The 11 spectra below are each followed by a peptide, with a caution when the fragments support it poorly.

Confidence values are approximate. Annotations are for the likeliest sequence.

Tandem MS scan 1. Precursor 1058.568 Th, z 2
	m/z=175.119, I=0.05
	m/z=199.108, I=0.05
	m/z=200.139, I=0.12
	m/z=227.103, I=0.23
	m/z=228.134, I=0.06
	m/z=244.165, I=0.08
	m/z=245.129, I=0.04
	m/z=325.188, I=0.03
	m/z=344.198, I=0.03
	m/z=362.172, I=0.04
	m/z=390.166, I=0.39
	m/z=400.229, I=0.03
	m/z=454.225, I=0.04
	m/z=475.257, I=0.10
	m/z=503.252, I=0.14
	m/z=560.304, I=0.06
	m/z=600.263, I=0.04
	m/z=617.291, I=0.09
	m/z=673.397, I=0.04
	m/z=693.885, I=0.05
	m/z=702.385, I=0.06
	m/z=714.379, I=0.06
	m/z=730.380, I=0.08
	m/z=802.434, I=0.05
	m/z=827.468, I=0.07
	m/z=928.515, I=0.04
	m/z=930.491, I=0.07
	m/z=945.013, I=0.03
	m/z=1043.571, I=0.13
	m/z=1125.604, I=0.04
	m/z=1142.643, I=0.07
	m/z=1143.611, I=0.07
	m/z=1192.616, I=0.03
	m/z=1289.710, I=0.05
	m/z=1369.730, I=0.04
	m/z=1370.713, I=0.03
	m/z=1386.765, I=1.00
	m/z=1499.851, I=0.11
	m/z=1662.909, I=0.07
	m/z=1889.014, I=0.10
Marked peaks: 244.165 (y2 +PK); 560.304 (y5 +TSQ); 673.397 (y6 +I); 802.434 (y7 +E); 930.491 (y8 +Q); 1043.571 (y9 +L); 1142.643 (y10 +V); 1289.710 (y11 +F); 1386.765 (y12 +P); 693.885 (y12^2); 1499.851 (y13 +L); 1662.909 (y14 +Y); 1889.014 (y16 +PE); 945.013 (y16^2); 228.134 (b2 +NL); 325.188 (b3 +P); 454.225 (b4 +E); 617.291 (b5 +Y); 730.380 (b6 +L); 1125.604 (y10-17); 1369.730 (y12-17); 600.263 (b5-17); 200.139 (a2); 702.385 (a6); 199.108 (internal PE-28); 227.103 (internal PE); 245.129 (internal PF); 344.198 (internal PFV); 390.166 (internal PEY); 503.252 (internal LPEY); 714.379 (internal PFVLQE)
Leading candidate: NLPEYLPFVLQEITSQPK - 99%

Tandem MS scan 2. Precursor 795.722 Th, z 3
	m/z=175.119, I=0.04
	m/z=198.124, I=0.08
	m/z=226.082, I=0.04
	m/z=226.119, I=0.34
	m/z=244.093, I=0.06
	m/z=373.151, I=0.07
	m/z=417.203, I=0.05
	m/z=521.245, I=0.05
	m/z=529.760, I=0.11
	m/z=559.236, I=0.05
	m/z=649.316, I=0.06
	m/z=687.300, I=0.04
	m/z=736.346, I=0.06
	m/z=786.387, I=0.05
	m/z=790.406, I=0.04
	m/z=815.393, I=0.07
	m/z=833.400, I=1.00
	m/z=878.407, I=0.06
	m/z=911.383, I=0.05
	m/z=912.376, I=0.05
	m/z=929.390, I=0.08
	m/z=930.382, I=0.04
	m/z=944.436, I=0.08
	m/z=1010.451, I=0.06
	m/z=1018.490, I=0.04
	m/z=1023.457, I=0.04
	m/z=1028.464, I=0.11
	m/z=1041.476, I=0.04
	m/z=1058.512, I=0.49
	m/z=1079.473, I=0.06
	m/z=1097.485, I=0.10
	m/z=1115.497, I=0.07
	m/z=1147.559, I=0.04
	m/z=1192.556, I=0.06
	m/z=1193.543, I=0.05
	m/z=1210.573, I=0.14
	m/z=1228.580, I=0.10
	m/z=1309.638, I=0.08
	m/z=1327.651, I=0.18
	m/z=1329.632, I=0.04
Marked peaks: 649.316 (y6); 736.346 (y7 +S); 833.400 (y8 +P); 417.203 (y8^2); 1058.512 (y10 +PQ); 529.760 (y10^2); 244.093 (b2 +EN); 929.390 (b7); 1028.464 (b8 +V); 1115.497 (b9 +S); 1228.580 (b10 +L); 1327.651 (b11 +V); 815.393 (y8-18); 944.436 (y9-17); 1041.476 (y10-17); 521.245 (y10-17^2); 226.082 (b2-18); 373.151 (b3-18); 911.383 (b7-18); 912.376 (b7-17); 1010.451 (b8-18); 1097.485 (b9-18); 1210.573 (b10-18); 1309.638 (b11-18); 198.124 (internal PQ-28); 226.119 (internal PQ); 559.236 (internal PSSTGE)
Leading candidate: ENFC(pam)NIHVSLVPQPSSTGEQK - 35%

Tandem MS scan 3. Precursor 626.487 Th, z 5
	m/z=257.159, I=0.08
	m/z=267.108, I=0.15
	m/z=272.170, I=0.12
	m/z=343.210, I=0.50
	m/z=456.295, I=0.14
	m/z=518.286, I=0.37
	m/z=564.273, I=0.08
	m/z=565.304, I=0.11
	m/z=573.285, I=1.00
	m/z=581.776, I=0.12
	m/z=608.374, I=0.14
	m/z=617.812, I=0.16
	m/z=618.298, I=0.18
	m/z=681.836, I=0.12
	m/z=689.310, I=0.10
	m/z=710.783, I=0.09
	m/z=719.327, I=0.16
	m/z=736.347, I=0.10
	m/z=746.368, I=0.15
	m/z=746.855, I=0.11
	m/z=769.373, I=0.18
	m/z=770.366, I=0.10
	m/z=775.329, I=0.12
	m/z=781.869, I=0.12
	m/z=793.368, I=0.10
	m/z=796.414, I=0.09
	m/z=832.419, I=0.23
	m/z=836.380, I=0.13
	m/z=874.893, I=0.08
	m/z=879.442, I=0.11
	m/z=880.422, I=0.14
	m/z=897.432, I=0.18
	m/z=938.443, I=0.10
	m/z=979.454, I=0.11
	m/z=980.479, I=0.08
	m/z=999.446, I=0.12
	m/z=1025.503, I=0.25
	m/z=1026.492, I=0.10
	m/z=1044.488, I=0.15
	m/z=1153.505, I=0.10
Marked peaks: 343.210 (y3 +PAR); 456.295 (y4 +L); 1025.503 (y9); 581.776 (y10^2 +H); 681.836 (y12^2 +IS); 746.368 (y13^2 +E); 781.869 (y14^2 +A); 564.273 (y15^3 +Q); 719.327 (b13^2); 874.893 (b16-17^2)
Leading candidate: QSNTTKFGHSSFDQAEISHSESEHLPAR with an M+1 precursor - 40% or QSN(deam)TTKFGHSSFDQAEISHSESEHLPAR - 20% or QSNTTKFGHSSFDQ(deam)AEISHSESEHLPAR - 20%

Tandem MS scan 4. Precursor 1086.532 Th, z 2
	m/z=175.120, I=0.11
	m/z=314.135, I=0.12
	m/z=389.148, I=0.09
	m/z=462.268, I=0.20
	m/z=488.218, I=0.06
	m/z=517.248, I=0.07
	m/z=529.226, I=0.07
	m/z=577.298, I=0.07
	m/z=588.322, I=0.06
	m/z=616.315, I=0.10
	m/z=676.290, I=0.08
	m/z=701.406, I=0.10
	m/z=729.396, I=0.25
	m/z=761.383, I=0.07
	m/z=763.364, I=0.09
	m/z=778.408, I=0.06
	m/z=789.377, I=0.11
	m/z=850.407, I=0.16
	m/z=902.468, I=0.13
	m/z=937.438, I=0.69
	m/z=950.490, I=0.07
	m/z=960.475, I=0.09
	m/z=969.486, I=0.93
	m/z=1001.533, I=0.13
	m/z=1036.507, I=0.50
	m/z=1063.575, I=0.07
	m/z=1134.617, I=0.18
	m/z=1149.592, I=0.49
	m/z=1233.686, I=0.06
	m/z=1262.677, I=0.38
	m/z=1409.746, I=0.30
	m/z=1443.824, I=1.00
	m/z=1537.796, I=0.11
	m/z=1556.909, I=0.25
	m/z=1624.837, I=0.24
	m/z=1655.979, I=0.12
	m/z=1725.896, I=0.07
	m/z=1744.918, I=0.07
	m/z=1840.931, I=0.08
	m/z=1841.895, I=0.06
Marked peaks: 175.120 (y1 +R); 462.268 (y4 +TSV); 577.298 (y5 +D); 850.407 (y7 +SW); 937.438 (y8 +S); 1036.507 (y9 +V); 1149.592 (y10 +L); 1262.677 (y11 +L); 1409.746 (y12 +F); 1537.796 (y13 +Q); 1624.837 (y14 +S); 1725.896 (y15 +T); 969.486 (y17^2 +PN(deam)); 960.475 (y17-18^2); 314.135 (internal PN(deam)T); 389.148 (internal SWD); 529.226 (internal PN(deam)TSQ)
Leading candidate: FSPN(deam)TSQFLLVSSWDTSVR - 98%

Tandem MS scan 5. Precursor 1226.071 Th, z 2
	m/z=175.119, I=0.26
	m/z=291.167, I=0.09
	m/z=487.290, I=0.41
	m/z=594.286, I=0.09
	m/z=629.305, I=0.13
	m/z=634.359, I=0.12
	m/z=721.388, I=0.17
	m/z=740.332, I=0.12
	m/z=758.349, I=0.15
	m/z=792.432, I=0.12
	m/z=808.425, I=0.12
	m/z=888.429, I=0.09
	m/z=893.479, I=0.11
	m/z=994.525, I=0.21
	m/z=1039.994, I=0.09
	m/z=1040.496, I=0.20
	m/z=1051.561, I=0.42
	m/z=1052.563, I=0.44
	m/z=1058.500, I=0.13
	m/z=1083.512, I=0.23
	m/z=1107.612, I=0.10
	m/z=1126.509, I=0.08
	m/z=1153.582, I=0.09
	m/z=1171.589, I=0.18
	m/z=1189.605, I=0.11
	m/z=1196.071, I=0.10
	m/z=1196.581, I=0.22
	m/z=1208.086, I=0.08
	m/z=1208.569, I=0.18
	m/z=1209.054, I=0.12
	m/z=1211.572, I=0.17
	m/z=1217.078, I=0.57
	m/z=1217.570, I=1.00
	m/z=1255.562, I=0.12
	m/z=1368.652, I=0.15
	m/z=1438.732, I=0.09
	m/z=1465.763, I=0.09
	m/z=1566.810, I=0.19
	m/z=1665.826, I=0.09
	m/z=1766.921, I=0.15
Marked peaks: 175.119 (y1 +R); 629.305 (y5); 758.349 (y6 +E); 1083.512 (y9 +PVE); 1438.732 (y12 +LEI); 1126.509 (b10); 1255.562 (b11 +E); 1368.652 (b12 +I); 740.332 (y6-18); 1217.078 (p-18^2); 1217.570 (p-17^2)
Leading candidate: SGVEVLFNELEIPVEEYSFGR with a calcium ion in place of two protons (+37.947 Da); the site is not settled - 40%

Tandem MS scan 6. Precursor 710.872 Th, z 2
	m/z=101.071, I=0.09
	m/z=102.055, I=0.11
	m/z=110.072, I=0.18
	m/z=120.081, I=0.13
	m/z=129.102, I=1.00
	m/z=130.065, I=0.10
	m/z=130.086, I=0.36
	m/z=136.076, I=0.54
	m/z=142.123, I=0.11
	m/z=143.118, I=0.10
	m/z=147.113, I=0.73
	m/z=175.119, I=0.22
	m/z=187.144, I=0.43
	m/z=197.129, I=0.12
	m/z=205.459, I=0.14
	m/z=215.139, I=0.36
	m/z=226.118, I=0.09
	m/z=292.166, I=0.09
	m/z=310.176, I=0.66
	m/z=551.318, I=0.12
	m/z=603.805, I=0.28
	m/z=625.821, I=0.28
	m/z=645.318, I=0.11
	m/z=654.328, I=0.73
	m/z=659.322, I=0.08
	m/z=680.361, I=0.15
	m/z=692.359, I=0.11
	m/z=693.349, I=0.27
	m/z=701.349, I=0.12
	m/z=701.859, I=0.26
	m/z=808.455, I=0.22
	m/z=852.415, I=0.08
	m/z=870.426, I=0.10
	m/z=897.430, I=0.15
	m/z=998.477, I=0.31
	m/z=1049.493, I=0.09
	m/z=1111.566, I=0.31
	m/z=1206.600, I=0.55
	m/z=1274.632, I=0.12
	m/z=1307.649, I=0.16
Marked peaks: 147.113 (y1 +K); 310.176 (y2 +Y); 551.318 (y4 +QI); 680.361 (y5 +E); 808.455 (y6 +K); 1206.600 (y10); 603.805 (y10^2); 1307.649 (y11 +T); 654.328 (y11^2); 215.139 (b2 +LT); 870.426 (b8); 998.477 (b9 +Q); 1111.566 (b10 +I); 1274.632 (b11 +Y); 129.102 (y1-18); 130.086 (y1-17); 292.166 (y2-18); 645.318 (y11-18^2); 197.129 (b2-18); 852.415 (b8-18); 187.144 (a2); 701.859 (p-18^2); 101.071 (Q immonium); 102.055 (E immonium); 136.076 (Y immonium)
Leading candidate: LTSD(-h2o)DVKEQIYK - 35% or LTSDD(-h2o)VKEQIYK - 35% or LTS(-h2o)DDVKEQIYK - 15%
The fragments leave the site open.

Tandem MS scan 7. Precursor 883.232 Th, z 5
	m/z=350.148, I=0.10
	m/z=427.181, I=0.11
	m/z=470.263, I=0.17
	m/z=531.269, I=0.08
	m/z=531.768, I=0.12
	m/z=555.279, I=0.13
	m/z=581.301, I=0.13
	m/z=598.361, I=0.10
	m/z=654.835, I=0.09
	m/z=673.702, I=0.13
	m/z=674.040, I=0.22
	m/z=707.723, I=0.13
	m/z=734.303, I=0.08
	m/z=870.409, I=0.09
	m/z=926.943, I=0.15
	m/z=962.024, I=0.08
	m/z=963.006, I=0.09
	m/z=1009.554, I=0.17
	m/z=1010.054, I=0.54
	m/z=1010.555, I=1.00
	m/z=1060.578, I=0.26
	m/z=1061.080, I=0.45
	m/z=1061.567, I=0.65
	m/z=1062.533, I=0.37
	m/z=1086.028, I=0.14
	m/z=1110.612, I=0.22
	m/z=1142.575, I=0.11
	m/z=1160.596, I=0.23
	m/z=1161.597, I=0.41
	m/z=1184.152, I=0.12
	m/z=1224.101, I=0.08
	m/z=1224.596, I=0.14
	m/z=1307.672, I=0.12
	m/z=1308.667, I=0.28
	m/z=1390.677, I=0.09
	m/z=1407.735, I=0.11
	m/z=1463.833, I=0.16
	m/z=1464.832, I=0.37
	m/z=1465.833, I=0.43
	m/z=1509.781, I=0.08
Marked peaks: 1390.677 (y12); 963.006 (y17^2); 1086.028 (y19^2 +DM); 1142.575 (y20^2 +L); 1224.101 (y21^2 +Y); 926.943 (b17^2); 1224.596 (y21^2 M+1)
Leading candidate: IPVDASKPNPNDVEFDNLYLDMNGIIHPC(cam)THPED(me)KPAPK - 10% or IPVDASKPNPNDVEFDNLYLDMNGIIHPC(cam)THPEDK(me)PAPK - 10% or IPVDASKPNPNDVEFDNLYLDMNGIIHPC(cam)THPE(me)DKPAPK - 10%
The fragments leave the site open.

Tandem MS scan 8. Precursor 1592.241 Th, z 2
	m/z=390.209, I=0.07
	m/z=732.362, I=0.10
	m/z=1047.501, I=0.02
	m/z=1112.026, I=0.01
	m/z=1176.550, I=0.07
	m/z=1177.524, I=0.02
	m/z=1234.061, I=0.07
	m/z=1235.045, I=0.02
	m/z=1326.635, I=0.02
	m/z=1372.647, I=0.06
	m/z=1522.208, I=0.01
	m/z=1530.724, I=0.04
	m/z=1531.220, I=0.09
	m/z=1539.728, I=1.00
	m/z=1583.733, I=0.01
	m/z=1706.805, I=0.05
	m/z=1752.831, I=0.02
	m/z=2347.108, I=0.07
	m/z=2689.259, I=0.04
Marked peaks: 390.209 (y4); 732.362 (y8); 1047.501 (y11 +SLD); 1372.647 (y15); 1326.635 (b13); 1583.733 (p-17^2)
Leading candidate: LQAALDDEEAGGRPAME(cam)PGNGSLDLGGDSAGR - 15% or LQAALDDEEAGGRPAM(cam)EPGNGSLDLGGDSAGR - 15%
The fragments leave the site open.

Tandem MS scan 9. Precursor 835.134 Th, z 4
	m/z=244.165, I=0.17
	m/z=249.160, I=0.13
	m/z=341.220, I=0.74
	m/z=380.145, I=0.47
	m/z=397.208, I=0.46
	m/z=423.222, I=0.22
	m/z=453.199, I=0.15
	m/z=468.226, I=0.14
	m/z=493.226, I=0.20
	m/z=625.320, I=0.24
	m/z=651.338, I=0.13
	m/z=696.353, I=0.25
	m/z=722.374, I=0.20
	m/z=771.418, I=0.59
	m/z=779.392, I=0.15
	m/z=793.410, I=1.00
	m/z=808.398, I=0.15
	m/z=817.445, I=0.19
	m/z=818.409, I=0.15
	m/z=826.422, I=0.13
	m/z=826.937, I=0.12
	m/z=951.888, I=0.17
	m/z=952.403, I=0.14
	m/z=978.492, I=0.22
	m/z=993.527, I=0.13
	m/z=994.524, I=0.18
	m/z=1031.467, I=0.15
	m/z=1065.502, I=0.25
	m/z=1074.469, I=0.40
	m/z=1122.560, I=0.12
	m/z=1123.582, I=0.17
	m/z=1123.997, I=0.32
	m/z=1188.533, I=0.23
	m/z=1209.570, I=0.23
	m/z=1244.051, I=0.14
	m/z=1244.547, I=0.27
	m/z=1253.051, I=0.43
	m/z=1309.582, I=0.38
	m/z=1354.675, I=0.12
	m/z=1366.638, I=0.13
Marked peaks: 244.165 (y2 +PK); 341.220 (y3 +P); 696.353 (y6 +PEE); 793.410 (y7 +P); 397.208 (y7^2); 978.492 (y10 +GGA); 1065.502 (y11 +S); 1209.570 (y13 +GS); 1074.469 (y21^2); 1123.997 (y22^2 +V); 1188.533 (y23^2 +E); 1253.051 (y24^2 +E); 1309.582 (y25^2 +I); 1244.051 (y24-18^2); 1244.547 (y24-17^2); 380.145 (internal TDY); 453.199 (internal PPEE); 493.226 (internal ITDY)
Leading candidate: NITDYLIEEVSAEEEELLGSSGGAPPEEPPK with a calcium ion in place of two protons (+37.947 Da); the site is not settled - 40%

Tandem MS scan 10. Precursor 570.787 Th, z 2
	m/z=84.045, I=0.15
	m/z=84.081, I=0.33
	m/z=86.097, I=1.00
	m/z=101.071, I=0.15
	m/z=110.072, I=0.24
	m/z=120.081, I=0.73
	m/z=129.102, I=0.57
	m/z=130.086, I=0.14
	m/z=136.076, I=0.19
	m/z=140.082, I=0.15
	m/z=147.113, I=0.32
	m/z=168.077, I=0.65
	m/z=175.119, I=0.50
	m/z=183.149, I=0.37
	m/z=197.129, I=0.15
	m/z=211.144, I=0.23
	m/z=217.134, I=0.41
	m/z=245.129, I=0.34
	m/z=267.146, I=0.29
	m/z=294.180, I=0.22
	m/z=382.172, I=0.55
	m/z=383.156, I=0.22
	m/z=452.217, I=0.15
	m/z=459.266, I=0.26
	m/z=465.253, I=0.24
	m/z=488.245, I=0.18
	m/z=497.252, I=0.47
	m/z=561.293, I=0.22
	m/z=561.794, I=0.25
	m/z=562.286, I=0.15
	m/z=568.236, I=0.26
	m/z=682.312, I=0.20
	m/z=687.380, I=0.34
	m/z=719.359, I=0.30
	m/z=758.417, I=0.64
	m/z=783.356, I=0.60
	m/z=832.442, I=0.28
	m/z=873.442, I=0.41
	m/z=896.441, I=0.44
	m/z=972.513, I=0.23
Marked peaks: 175.119 (y1 +R); 459.266 (y4 +NGL); 687.380 (y6 +DI); 758.417 (y7 +A); 873.442 (y8 +D); 972.513 (y9 +V); 383.156 (b4); 682.312 (b7 +ADI); 84.045 (a1); 86.097 (L/I immonium)
Leading candidate: Q(-nh3)GVDADINGLR - 70%

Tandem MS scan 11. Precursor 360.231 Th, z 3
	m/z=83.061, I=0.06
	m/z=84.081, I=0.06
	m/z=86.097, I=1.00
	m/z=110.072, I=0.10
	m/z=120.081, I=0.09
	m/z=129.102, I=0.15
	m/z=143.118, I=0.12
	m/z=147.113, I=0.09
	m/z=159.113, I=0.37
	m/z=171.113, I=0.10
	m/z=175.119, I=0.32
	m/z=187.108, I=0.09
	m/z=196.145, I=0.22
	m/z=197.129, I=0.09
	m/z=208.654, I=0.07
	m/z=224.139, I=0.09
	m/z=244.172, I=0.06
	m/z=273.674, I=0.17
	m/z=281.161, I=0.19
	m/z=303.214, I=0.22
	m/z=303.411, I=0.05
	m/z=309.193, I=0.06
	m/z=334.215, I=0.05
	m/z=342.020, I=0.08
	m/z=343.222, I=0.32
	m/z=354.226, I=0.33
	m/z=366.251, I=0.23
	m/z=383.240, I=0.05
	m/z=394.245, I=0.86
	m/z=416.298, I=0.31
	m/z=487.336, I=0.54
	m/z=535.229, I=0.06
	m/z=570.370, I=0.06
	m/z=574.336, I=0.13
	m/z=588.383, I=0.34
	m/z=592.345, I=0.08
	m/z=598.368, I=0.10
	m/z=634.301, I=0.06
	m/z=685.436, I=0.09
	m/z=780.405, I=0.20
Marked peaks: nothing assigned
Leading candidate: none found

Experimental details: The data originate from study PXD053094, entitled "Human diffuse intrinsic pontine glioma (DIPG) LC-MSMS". The sample comes from Homo sapiens. The study examines how H3.3K27M oncohistones drive CREB5/ID1 expression to sustain stem-like states in diffuse intrinsic pontine glioma cells, and how CREB5 cooperates with BRG1. Flag-tag immunoprecipitation coupled with mass spectrometry was used to identify interaction partners of a Flag-tagged bait, compared with an empty-vector control. Conditions of this sample: material: anti-Flag immunoprecipitate from whole-cell lysate; extract: Flag affinity pull-down, SDS-PAGE gel bands. Peptides were generated by digestion with trypsin. Peptides were fragmented with HCD and the spectra were recorded on Q Exactive HF.